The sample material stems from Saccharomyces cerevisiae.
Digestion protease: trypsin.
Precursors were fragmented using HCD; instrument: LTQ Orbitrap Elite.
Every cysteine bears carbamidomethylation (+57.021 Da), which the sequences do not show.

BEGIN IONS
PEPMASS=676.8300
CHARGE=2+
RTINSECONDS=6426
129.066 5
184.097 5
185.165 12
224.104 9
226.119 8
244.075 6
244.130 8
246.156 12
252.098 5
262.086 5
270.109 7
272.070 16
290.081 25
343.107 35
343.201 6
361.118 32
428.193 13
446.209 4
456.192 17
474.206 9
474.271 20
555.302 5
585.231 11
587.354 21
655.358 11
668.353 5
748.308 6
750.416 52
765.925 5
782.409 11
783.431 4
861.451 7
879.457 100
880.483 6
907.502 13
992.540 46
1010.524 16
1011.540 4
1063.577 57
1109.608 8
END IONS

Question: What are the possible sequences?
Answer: ECAIEYLK(+100.02)AR - 0.99

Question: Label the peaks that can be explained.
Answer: y2 at 246.16 | a2 at 262.09 | b2-18 at 272.07 | b2 at 290.08 | b3-18 at 343.11 | b3 at 361.12 | a4 at 446.21 | b4-18 at 456.19 | b4 at 474.21 | y3 at 474.27 | b5-18 at 585.23 | y4 at 587.35 | y5 at 750.42 | y6-18 at 861.45 | y6 at 879.46 | y7 at 992.54 | y8 at 1063.58